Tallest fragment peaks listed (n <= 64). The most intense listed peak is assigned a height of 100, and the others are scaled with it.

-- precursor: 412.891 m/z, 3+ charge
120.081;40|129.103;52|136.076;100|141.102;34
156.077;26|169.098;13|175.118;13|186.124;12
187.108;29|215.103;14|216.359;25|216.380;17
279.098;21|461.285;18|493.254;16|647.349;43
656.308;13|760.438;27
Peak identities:
ion	m/z
y1 +R	175.118
y4 +GKT	461.285
y7 +IGE	760.438
b6	647.349
immonium Y	136.076
Candidate: VYDVIGEGKTR (0.85)
Calculated mass: 1235.6510 Da; Explained intensity: 39%; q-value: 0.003; Observed mass: 1235.651 Da

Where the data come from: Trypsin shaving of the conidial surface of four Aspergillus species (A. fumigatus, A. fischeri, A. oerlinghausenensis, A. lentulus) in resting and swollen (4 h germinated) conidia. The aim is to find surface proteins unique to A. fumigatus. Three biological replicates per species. Conditions of this sample: material: conidial surface peptides (trypsin shaving); medium: potato dextrose agar. The peptides result from digestion with trypsin. The spectra were recorded on Q Exactive HF.